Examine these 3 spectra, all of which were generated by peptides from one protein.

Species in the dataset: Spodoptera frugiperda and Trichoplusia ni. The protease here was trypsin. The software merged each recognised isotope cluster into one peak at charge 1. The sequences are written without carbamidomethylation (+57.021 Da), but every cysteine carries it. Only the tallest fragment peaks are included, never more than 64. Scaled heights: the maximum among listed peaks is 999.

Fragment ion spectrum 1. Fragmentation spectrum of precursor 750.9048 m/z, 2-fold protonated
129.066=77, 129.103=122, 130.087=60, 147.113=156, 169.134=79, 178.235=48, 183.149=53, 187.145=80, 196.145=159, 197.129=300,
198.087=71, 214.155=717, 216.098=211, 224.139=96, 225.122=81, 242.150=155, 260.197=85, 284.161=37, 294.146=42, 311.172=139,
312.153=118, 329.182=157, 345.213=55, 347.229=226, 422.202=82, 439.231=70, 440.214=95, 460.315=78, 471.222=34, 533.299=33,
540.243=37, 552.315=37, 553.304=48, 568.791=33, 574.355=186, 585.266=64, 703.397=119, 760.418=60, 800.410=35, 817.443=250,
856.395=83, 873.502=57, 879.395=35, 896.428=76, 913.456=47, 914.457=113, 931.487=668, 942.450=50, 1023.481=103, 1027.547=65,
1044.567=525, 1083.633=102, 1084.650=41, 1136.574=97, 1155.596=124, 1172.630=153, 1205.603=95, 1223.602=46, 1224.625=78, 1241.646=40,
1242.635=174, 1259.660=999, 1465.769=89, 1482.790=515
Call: QISQLNNENLSLK [0.99]
Annotation:
y1-18: 129.103
y1-17: 130.087
y1: 147.113
int(SQ-18): 198.087
a2: 214.155
int(SQ): 216.098
b2-18: 224.139
b2-17: 225.122
b2: 242.150
y2: 260.197
b3-18: 311.172
b3-17: 312.153
b3: 329.182
y3: 347.229
b4-18: 439.231
b4-17: 440.214
y4: 460.315
int(LNNE): 471.222
b5-18: 552.315
b5-17: 553.304
y5: 574.355
y6: 703.397
y7-17: 800.410
y7: 817.443
y8-17: 914.457
y8: 931.487
b9-18: 1023.481
y9-17: 1027.547
y9: 1044.567
b10-18: 1136.574
y10-17: 1155.596
y10: 1172.630
b11-18: 1223.602
y11-18: 1241.646
y11-17: 1242.635
y11: 1259.660

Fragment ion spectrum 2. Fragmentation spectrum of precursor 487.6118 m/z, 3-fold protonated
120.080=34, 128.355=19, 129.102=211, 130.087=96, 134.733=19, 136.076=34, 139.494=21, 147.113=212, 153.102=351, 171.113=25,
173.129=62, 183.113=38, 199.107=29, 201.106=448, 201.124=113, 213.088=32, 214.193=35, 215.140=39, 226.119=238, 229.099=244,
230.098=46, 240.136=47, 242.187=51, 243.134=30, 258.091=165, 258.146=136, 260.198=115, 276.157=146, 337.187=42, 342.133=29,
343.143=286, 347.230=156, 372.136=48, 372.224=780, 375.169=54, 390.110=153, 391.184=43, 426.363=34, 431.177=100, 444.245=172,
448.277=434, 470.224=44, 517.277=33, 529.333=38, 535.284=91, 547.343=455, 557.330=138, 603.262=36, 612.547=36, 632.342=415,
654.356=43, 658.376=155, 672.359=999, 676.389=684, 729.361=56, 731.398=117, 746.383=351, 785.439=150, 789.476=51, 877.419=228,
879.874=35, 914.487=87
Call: KISDLDIEVTSLK [0.99]
Annotation:
y1-18: 129.102
y1-17: 130.087
y1: 147.113
int(IS-28): 173.129
int(IS-18): 183.113
int(IS): 201.124
a2: 214.193
int(IE-28): 215.140
b2: 242.187
int(IE): 243.134
y2: 260.198
y3: 347.230
int(SDLD): 431.177
b4: 444.245
y4: 448.277
y5-18: 529.333
y5: 547.343
b5: 557.330
b6-18: 654.356
y6-18: 658.376
b6: 672.359
y6: 676.389
b7: 785.439
y7: 789.476
b8: 914.487

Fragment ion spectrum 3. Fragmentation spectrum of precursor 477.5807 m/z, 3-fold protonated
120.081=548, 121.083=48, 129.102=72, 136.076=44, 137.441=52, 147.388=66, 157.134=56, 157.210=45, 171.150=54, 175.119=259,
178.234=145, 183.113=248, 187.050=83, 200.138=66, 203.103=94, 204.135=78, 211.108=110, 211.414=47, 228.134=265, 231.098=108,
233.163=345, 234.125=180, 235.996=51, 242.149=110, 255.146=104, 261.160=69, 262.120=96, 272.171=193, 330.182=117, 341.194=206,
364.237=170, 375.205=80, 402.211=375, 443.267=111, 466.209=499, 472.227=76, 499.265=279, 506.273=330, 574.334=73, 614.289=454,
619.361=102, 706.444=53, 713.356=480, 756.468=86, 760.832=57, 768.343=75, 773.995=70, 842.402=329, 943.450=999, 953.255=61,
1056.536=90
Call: LNFITEVDSAHGK [0.99]
Annotation:
Imm-F: 120.081
Imm-F iso1: 121.083
y1-18: 129.102
a2: 200.138
int(TE-28): 203.103
y2: 204.135
b2-17: 211.108
b2: 228.134
int(TE): 231.098
int(FI-28): 233.163
int(NF-28): 234.125
int(FI): 261.160
int(NF): 262.120
y3: 341.194
b3: 375.205
y9(2+): 472.227
y5: 499.265
y6: 614.289
y7: 713.356
y8: 842.402
y9: 943.450
y10: 1056.536

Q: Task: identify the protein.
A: GRIP and coiled-coil domain-containing protein 2-like isoform X1 (LOC113492738, A0A7E5VCZ7, Trichoplusia ni).

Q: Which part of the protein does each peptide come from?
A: LNFITEVDSAHGK (87-99), KISDLDIEVTSLK (134-146), QISQLNNENLSLK (298-310).

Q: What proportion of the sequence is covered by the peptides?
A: 39 of 1421 residues, which is 3%.